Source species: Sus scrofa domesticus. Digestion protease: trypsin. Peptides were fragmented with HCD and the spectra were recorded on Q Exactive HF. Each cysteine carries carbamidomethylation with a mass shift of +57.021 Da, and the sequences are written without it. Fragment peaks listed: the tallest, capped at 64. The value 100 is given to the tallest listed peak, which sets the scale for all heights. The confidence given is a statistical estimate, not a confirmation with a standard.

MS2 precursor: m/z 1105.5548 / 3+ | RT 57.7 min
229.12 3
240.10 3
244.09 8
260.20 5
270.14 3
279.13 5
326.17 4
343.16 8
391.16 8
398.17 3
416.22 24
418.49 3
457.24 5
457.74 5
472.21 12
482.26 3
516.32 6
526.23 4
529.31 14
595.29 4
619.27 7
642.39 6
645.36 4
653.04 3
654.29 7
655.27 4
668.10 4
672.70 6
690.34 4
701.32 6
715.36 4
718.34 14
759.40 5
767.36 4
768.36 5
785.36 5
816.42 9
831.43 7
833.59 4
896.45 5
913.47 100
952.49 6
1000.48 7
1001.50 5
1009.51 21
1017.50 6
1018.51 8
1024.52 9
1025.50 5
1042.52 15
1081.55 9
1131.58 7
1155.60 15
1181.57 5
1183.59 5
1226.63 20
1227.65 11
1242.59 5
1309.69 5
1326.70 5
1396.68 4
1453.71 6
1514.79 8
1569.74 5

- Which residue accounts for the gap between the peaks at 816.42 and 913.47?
  A difference of 97.05 is observed; it matches proline (P), residue mass 97.05.

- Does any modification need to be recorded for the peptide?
  No modification to report.

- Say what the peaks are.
  * 913.47 = y8
* 1226.63 = y11
* 1155.60 = y10
* 1042.52 = y9
* 718.34 = b6
* 472.21 = b4
* 1024.52 = y9-H2O
* 816.42 = y7
* 343.16 = b3
* 391.16 = internal NEF
* 244.09 = internal NE
* 1018.51 = b8 isotope
* 619.27 = b5
* 831.43 = b7
* 654.29 = internal PGNEQQ
* 1000.48 = b8-NH3
* 1017.50 = b8
* 701.32 = b6-NH3
* 516.32 = y4
* 457.74 = y8^2 isotope
* 1025.50 = y9-NH3
* 260.20 = y2
* 457.24 = y8^2
* 1242.59 = b10-NH3
* 896.45 = y8-NH3
* 759.40 = y6
* 690.34 = a6
* 526.23 = internal PGNEQ
* 645.36 = y5
* 229.12 = b2
* 398.17 = internal EPGN

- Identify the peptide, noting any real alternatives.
  DLNEFVLWLEEADNITSVALEPGNEQQLK
Match confidence: near certain, 99%
Competing matches: none

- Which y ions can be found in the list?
  y2, y4, y5, y6, y7, y8, y9, y10 and y11.

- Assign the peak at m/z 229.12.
  m/z 229.12 is identified as b2, representing the first 2 residues (DL), charge 1+.

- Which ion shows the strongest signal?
  m/z 913.47 is due to y8, that is, the last 8 residues (PGNEQQLK), charge 1+.